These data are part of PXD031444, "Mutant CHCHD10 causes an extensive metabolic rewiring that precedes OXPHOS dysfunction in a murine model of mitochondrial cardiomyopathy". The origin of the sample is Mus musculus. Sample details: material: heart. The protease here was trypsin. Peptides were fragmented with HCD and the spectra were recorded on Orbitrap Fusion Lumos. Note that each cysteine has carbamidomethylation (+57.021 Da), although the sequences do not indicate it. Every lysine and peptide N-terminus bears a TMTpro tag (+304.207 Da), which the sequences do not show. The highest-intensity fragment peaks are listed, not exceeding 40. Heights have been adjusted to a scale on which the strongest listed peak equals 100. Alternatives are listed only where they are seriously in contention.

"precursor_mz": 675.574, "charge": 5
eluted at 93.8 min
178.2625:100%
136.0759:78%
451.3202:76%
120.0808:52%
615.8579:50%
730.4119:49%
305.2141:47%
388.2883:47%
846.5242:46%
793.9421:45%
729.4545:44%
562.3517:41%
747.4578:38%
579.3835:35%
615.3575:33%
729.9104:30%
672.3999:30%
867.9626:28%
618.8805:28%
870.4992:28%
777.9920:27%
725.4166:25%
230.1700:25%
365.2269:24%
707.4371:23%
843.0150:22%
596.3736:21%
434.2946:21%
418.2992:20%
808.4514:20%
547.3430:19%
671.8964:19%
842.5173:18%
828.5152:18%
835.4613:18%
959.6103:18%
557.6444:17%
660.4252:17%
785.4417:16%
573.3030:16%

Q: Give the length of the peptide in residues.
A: The peptide has 20 residues.

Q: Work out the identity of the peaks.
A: 136.08 imm(Y); 305.21 tag ion; 418.30 b1+; 434.29 y1-NH3+; 451.32 y1+; 547.34 b2+; 562.35 y2-NH3+; 579.38 y2+; 596.37 internal-YK; 660.43 b3+; 707.44 y3+; 725.42 internal-YKE; 729.45 b4-H2O+; 747.46 b4+; 777.99 b8++; 828.52 b5-H2O+; 842.52 b9++; 843.02 b9++ M+1; 846.52 b5+; 870.50 y4+; 959.61 b6+

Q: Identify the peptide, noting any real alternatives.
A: LELSVLYKEYAEDDNIYQQK
Estimated confidence: almost certain

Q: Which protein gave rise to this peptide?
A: Ubiquitin thioesterase OTUB1 (Otub1, Q7TQI3), residues 52 to 71.